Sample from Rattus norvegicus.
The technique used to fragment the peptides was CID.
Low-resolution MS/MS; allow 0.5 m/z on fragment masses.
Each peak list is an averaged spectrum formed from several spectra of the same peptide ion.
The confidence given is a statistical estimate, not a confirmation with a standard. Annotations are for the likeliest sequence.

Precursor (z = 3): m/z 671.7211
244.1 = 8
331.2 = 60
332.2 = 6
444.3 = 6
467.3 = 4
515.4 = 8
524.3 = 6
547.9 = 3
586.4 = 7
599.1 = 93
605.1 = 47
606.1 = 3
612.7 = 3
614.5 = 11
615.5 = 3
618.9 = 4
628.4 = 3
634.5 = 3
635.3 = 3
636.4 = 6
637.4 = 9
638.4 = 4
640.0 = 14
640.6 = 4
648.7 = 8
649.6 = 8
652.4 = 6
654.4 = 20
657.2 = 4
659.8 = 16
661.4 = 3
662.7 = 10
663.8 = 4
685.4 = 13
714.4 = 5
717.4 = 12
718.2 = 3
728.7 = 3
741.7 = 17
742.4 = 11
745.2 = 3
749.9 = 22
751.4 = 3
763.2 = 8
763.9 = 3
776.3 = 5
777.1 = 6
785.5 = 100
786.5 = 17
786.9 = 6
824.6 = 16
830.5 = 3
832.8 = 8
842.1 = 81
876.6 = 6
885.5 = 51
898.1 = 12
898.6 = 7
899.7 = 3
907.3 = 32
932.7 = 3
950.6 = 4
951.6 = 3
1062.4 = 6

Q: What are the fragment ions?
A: y2 +PK (244.1); y3 +S (331.2); y4 +L (444.3); y5 +A (515.4); y6 +A (586.4); y7 +M (717.4); y8 +I (830.5); y17^2 (907.3); y18^2 +S (950.6); b5 (524.3); b6 +L (637.4); b7 +N (751.4); b12^2 (648.7); b13^2 +M (714.4); b14^2 +A (749.9); b15^2 +A (785.5); b16^2 +L (842.1); b17^2 +S (885.5); y17-18^2 (898.1); b12-18^2 (640.0); a8 (824.6); b6 iso1 (638.4)

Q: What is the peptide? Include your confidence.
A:
  ISPIILNTVMTIMAALSPK | 99%

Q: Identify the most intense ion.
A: Peak at m/z 785.5, assigned b15^2: the first 15 residues (ISPIILNTVMTIMAA), charge 2+.

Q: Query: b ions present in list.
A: b5, b6, b7, b12, b13, b14, b15, b16 and b17.

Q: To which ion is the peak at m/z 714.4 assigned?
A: Peak m/z 714.4 -> b13^2: the first 13 residues (ISPIILNTVMTIM), charge 2+.